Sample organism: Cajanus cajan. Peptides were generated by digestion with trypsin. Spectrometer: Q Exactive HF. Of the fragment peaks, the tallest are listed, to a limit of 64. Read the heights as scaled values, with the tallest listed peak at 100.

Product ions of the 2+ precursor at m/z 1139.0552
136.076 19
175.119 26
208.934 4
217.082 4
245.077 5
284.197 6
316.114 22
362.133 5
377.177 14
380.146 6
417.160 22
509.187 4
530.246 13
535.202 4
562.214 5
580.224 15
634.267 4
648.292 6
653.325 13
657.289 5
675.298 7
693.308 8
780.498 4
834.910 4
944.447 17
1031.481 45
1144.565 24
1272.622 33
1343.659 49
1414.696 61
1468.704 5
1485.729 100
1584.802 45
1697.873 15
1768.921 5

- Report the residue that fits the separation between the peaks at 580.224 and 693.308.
  Observed difference: 113.084. Matching residue: leucine or isoleucine (L/I). Residue mass: 113.084.

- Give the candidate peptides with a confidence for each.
  YTDEALVAAAQLSYQYISDR
Certainty: 99%
Competing matches: none

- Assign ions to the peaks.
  [(1485.73, "y13+"), (1414.70, "y12+"), (1343.66, "y11+"), (1031.48, "y8+"), (1584.80, "y14+"), (1272.62, "y10+"), (175.12, "y1+"), (1144.57, "y9+"), (316.11, "int. DEA"), (417.16, "int. TDEA"), (136.08, "imm Y"), (944.45, "y7+"), (580.22, "b5+"), (1697.87, "y15+"), (377.18, "y3+"), (653.33, "y5+"), (693.31, "b6+"), (675.30, "b6-H2O+"), (284.20, "int. ALV"), (380.15, "b3+"), (1468.70, "y13-NH3+"), (562.21, "b5-H2O+"), (362.13, "b3-H2O+"), (245.08, "int. DE"), (1768.92, "y16+"), (509.19, "b4+"), (217.08, "int. TD")]

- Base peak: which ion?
  The ion at m/z 1485.729 is y13+, corresponding to the last 13 residues (AAAQLSYQYISDR), charge 1+.